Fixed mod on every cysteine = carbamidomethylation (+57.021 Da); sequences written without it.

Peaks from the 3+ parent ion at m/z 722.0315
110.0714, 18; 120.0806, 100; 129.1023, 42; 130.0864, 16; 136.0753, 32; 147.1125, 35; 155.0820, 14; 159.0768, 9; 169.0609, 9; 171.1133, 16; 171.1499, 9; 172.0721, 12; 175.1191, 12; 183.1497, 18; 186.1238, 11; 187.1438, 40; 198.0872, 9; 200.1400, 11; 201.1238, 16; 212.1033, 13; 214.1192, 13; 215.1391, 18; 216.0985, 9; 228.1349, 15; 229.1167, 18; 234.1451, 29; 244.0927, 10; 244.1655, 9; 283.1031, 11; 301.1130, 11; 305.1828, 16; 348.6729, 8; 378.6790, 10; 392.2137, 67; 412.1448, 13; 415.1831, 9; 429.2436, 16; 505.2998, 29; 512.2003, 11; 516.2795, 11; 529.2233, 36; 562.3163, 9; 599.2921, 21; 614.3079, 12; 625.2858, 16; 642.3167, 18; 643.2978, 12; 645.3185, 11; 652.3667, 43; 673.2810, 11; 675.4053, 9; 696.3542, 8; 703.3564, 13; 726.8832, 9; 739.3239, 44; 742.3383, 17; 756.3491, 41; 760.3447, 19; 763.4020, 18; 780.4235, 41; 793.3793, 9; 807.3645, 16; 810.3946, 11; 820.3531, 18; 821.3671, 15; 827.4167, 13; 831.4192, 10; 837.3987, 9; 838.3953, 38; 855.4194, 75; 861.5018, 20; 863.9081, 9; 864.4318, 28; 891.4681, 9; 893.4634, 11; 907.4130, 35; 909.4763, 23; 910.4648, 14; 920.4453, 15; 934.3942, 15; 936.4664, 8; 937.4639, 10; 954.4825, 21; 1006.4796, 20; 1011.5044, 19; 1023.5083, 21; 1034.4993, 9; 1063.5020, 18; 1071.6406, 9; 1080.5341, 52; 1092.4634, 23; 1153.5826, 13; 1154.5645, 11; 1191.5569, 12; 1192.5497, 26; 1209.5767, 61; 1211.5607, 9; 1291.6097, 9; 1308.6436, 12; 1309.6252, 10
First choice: RANGEAPPAFPYWYFLHK (fairly high, 85%) or something else (very low, 15%)
PTMs: none | Precursor error: +1.7 ppm | Intensity explained: 20% | Backbone bonds with an ion: 7 of 17 | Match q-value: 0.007 | Precursor neutral mass: 2163.073 Da | Order not fixed by the main ion series: R1-A6, P11-Y12, W13-H17
Identified fragments: 147.1125 (y1 +K) | 893.4634 (y6) | 1153.5826 (y8 +PY) | 599.2921 (b6) | 696.3542 (b7 +P) | 348.6729 (b7++) | 793.3793 (b8 +P) | 864.4318 (b9 +A) | 1011.5044 (b10 +F) | 129.1023 (y1-H2O) | 130.0864 (y1-NH3) | 642.3167 (y9-NH3++) | 810.3946 (y13-NH3++) | 110.0714 (Imm-H) | 120.0806 (Imm-F) | 136.0753 (Imm-Y)
Probably mixed in: LGEDNINVVEGNEQFISASK, charge 3, m/z 721.69; its peaks: 171.1133 (b2) | 234.1451 (y2) | 305.1828 (y3) | 392.2137 (y4) | 415.1831 (b4) | 505.2998 (y5) | 529.2233 (b5) | 652.3667 (y6) | 756.3491 (b7) | 780.4235 (y7) | 855.4194 (b8) | 954.4825 (b9) | 1023.5083 (y9) | 1080.5341 (y10) | 1209.5767 (y11) | 1308.6436 (y12)

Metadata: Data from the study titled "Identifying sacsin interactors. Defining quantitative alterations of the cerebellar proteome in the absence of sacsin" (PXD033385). Species in the dataset: Homo sapiens and Mus musculus. Sample details: strain: C57BL/6; material: cerebellum; genotype: wild type; extract: whole tissue lysate (8 M urea); method: Orbitrap Exploris 480. Protease used: trypsin. The technique used to fragment the peptides was HCD.